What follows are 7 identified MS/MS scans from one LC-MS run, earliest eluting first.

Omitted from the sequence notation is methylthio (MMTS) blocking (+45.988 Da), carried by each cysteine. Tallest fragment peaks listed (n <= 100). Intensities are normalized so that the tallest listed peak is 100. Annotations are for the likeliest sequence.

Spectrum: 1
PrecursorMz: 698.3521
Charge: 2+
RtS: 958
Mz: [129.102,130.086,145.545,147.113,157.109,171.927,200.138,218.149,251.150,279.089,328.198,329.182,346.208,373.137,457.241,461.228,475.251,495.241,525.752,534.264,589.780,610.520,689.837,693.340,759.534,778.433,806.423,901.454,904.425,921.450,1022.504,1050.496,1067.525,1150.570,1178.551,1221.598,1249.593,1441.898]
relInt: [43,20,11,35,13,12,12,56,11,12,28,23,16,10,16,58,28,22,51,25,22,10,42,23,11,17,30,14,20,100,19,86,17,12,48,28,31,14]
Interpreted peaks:
147.113: y(1)
218.149: y(2)
346.208: y(3)
475.251: y(4)
901.454: y(8)
495.241: b(4)
693.340: b(6)
806.423: b(7)
921.450: b(8)
461.228: b(8)(2+)
1050.496: b(9)
525.752: b(9)(2+)
1178.551: b(10)
589.780: b(10)(2+)
1249.593: b(11)
129.102: y(1)-H2O
130.086: y(1)-NH3
200.138: y(2)-H2O
328.198: y(3)-H2O
329.182: y(3)-NH3
457.241: y(4)-H2O
904.425: b(8)-NH3
778.433: a(7)
1022.504: a(9)
1221.598: a(11)
689.837: parent-NH3(2+)
373.137: internal DEQ
Proposed sequence: RHNSPTLDEQAK (confident, 99%)

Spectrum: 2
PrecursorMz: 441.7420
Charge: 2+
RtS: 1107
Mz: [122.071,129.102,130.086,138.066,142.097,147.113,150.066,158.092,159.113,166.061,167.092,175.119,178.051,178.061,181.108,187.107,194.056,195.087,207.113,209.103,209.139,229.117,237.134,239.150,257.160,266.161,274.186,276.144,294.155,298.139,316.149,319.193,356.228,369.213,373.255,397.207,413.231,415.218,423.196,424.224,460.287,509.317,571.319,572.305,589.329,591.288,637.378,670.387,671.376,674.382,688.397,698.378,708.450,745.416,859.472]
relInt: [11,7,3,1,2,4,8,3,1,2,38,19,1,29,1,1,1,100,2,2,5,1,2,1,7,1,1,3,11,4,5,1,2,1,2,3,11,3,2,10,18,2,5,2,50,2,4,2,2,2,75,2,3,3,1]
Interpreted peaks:
175.119: y(1)
274.186: y(2)
373.255: y(3)
460.287: y(4)
589.329: y(5)
688.397: y(6)
413.231: y(7)(2+)
195.087: b(2)
294.155: b(3)
423.196: b(4)
158.092: y(1)-NH3
257.160: y(2)-NH3
356.228: y(3)-NH3
571.319: y(5)-H2O
572.305: y(5)-NH3
670.387: y(6)-H2O
671.376: y(6)-NH3
276.144: b(3)-H2O
591.288: b(6)-H2O
167.092: a(2)
266.161: a(3)
159.113: internal SV-CO
187.107: internal SV
209.139: internal HV-CO
229.117: internal VE
237.134: internal HV
298.139: internal VES-H2O
316.149: internal VES
415.218: internal VESV
Proposed sequence: GHVESVVR (confident, 99%)

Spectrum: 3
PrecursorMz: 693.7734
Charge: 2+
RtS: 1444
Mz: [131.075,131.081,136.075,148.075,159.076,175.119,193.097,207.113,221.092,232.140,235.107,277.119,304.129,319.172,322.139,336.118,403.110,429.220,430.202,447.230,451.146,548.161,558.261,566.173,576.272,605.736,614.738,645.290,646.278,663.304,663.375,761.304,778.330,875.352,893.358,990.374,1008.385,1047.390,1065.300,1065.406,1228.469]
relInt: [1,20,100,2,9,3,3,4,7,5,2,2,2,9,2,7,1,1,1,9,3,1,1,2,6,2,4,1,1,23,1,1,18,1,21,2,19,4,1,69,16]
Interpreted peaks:
175.119: y(1)
232.140: y(2)
319.172: y(3)
447.230: y(4)
576.272: y(5)
663.304: y(6)
778.330: y(7)
893.358: y(8)
1008.385: y(9)
1065.406: y(10)
1228.469: y(11)
614.738: y(11)(2+)
159.076: b(2)
322.139: b(3)
429.220: y(4)-H2O
430.202: y(4)-NH3
558.261: y(5)-H2O
645.290: y(6)-H2O
646.278: y(6)-NH3
761.304: y(7)-NH3
875.352: y(8)-H2O
990.374: y(9)-H2O
1047.390: y(10)-H2O
605.736: y(11)-H2O(2+)
304.129: b(3)-H2O
131.081: a(2)
193.097: internal YG-CO
207.113: internal AY-CO
221.092: internal YG
235.107: internal AY
336.118: internal YGD
403.110: internal GDDD
451.146: internal YGDD
136.075: immonium Y
Proposed sequence: SAYGDDDSEQSGR (confident, 99%)

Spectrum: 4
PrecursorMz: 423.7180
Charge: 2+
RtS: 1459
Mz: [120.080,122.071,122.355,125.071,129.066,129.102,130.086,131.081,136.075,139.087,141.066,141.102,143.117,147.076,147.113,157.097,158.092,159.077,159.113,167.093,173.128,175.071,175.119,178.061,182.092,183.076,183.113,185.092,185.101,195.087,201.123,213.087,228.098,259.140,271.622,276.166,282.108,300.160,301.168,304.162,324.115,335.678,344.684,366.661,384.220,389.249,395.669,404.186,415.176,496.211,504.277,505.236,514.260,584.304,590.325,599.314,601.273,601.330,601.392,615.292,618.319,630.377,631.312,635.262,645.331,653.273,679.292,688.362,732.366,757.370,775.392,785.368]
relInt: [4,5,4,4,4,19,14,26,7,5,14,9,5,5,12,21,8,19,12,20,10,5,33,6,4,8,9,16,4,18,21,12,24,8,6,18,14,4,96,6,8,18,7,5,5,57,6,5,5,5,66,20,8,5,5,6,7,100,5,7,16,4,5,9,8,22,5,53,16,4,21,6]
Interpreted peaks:
175.119: y(1)
276.166: y(2)
389.249: y(3)
504.277: y(4)
601.330: y(5)
301.168: y(5)(2+)
688.362: y(6)
344.684: y(6)(2+)
775.392: y(7)
159.077: b(2)
158.092: y(1)-NH3
259.140: y(2)-NH3
584.304: y(5)-NH3
335.678: y(6)-H2O(2+)
141.066: b(2)-H2O
228.098: b(3)-H2O
131.081: a(2)
147.076: internal SS-CO
157.097: internal SP-CO
175.071: internal SS
185.092: internal SP
213.087: internal PD
Proposed sequence: ASSPDITR (confident, 99%)

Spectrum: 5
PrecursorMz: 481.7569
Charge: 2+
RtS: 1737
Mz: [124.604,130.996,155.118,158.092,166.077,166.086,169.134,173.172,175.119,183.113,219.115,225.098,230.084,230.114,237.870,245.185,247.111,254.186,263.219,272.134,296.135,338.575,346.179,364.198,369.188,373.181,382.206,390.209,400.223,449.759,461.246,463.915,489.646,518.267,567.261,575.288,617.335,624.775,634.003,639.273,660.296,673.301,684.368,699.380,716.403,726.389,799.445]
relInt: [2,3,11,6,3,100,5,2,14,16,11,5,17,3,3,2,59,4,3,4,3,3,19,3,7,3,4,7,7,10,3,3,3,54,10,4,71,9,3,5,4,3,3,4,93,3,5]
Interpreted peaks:
175.119: y(1)
390.209: y(3)
461.246: y(4)
518.267: y(5)
617.335: y(6)
716.403: y(7)
247.111: b(2)
346.179: b(3)
158.092: y(1)-NH3
272.134: y(2)-NH3
373.181: y(3)-NH3
699.380: y(7)-NH3
799.445: y(8)-CH4SO
183.113: b(2)-CH4SO
219.115: a(2)
449.759: parent-CH4SO(2+)
230.114: internal GAT
Proposed sequence: VM(+15.99)VVGATNR (confident, 99%)

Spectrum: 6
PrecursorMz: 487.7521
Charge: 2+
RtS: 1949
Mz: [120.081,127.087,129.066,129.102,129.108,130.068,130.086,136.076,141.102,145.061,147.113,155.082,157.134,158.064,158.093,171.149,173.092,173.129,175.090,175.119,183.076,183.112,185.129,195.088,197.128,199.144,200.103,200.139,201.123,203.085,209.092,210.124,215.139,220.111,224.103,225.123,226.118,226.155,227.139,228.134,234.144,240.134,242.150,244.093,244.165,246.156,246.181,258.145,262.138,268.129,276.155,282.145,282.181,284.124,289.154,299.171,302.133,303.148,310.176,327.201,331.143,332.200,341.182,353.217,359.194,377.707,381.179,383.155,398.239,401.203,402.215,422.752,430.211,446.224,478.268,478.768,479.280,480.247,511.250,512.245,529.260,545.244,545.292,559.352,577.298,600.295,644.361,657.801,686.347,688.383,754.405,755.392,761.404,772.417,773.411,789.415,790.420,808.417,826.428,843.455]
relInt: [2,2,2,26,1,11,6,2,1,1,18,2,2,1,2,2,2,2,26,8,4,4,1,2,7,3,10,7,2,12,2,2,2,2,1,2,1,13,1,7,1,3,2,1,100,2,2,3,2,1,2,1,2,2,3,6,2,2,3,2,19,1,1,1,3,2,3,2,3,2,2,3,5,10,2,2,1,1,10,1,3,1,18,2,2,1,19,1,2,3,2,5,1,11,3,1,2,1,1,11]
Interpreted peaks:
147.113: y(1)
244.165: y(2)
359.194: y(3)
446.224: y(4)
545.292: y(5)
644.361: y(6)
772.417: y(7)
843.455: y(8)
203.085: b(2)
331.143: b(3)
430.211: b(4)
129.102: y(1)-H2O
130.086: y(1)-NH3
226.155: y(2)-H2O
227.139: y(2)-NH3
341.182: y(3)-H2O
754.405: y(7)-H2O
755.392: y(7)-NH3
377.707: y(7)-H2O(2+)
826.428: y(8)-NH3
175.090: a(2)
303.148: a(3)
402.215: a(4)
171.149: internal VV-CO
199.144: internal VV
200.103: internal AQ
200.139: internal QV-CO
228.134: internal QV
284.124: internal VSD-H2O
299.171: internal AQV
302.133: internal VSD
327.201: internal QVV
398.239: internal AQVV
401.203: internal VVSD
Proposed sequence: MAQVVSDPK (confident, 99%)

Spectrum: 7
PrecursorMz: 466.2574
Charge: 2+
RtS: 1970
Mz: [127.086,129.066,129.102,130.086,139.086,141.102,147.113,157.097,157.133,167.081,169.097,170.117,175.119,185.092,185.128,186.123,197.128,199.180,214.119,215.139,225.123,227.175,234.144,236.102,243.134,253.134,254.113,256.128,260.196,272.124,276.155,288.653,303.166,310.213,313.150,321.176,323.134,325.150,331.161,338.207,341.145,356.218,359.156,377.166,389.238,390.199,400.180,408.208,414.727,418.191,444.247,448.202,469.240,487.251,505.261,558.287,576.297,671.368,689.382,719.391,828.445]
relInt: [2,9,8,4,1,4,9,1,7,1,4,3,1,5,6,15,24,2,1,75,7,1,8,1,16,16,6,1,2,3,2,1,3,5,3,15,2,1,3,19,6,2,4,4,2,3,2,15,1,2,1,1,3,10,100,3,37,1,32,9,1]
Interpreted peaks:
147.113: y(1)
234.144: y(2)
321.176: y(3)
408.208: y(4)
505.261: y(5)
253.134: y(5)(2+)
576.297: y(6)
288.653: y(6)(2+)
689.382: y(7)
243.134: b(2)
356.218: b(3)
129.102: y(1)-H2O
130.086: y(1)-NH3
303.166: y(3)-H2O
390.199: y(4)-H2O
487.251: y(5)-H2O
558.287: y(6)-H2O
671.368: y(7)-H2O
225.123: b(2)-H2O
338.207: b(3)-H2O
215.139: a(2)
141.102: internal AP-CO
157.097: internal PS-CO
157.133: internal LA-CO
167.081: internal PS-H2O
169.097: internal AP
185.092: internal PS
185.128: internal LA
199.180: internal IL-CO
227.175: internal IL
254.113: internal PSS-H2O
256.128: internal APS
272.124: internal PSS
359.156: internal PSSS
Proposed sequence: EILAPSSSK (confident, 99%)

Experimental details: The origin of the sample is Marchantia polymorpha. The proteins underwent trypsin digestion. MS instrument: Orbitrap Exploris 480 | fragmentation: HCD.